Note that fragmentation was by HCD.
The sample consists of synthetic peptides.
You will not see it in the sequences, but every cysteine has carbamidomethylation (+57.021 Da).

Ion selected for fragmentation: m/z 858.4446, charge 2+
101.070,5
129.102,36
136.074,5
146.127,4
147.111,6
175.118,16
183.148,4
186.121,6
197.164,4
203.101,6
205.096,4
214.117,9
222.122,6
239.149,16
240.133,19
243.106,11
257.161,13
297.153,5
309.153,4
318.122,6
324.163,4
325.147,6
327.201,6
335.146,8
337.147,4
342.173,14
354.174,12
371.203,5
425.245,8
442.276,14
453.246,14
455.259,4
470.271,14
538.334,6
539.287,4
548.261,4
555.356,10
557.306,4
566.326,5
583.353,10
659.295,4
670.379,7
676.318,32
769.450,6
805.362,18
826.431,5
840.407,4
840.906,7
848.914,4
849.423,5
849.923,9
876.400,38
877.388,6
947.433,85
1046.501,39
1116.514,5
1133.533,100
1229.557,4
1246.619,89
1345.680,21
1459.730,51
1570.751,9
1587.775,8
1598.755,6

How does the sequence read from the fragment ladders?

The neutral mass of the precursor (m/z 858.4446, 2+) is 1714.875 Da.

y ladder (C-terminus first), start = water + proton (19.018):
y1 175.118: +156.100 = R
y2 335.146: +160.028 = C(+57.02)
y4 548.261: +213.115 = maybe G + R, or N + V; order not shown
y? 676.318: +128.057 = maybe Q, or A + G; order not shown
y? 805.362: +129.044 = E
y? 876.400: +71.038 = A
y? 947.433: +71.033 = A
y? 1046.501: +99.068 = V
y? 1133.533: +87.032 = S
y? 1246.619: +113.086 = L/I
y? 1345.680: +99.061 = V
y? 1459.730: +114.050 = N
y? 1587.775: +128.045 = Q
From the final y ion to the full peptide (MH+): 128.11 = K

The b series is read from the N-terminus and starts from a proton (1.007):
b2 257.161: +256.154 = maybe K + Q; order not shown
b3 371.203: +114.042 = N
b4 470.271: +99.068 = V
b5 583.353: +113.082 = L/I
b6 670.379: +87.026 = S
b7 769.450: +99.071 = V

So far the sequence reads KQNVLSVAAE<128.057><213.115>CR, with masses in place of the unread parts. Leu and Ile weigh the same, so both are written L.

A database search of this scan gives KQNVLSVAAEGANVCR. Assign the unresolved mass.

GA weighs 128.059, for the gap of 128.057.
NV weighs 213.111, for the gap of 213.115.
The whole peptide comes to 1714.878 Da, against 1714.875 measured.

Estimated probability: 99%
Peak identities: 175.118 y1; 335.146 y2; 548.261 y4; 676.318 y6; 805.362 y7; 876.400 y8; 947.433 y9; 1046.501 y10; 1133.533 y11; 1246.619 y12; 1345.680 y13; 1459.730 y14; 1587.775 y15; 257.161 b2; 371.203 b3; 470.271 b4; 583.353 b5; 670.379 b6; 769.450 b7; 318.122 y2-NH3; 659.295 y6-NH3; 1116.514 y11-NH3; 1570.751 y15-NH3; 239.149 b2-H2O; 240.133 b2-NH3; 354.174 b3-NH3; 453.246 b4-NH3; 566.326 b5-NH3; 442.276 a4; 555.356 a5; 849.923 p-NH3^2; 214.117 int(NV); 243.106 int(QN); 327.201 int(NVL); 342.173 int(QNV); 455.259 int(QNVL); 101.070 imm. Q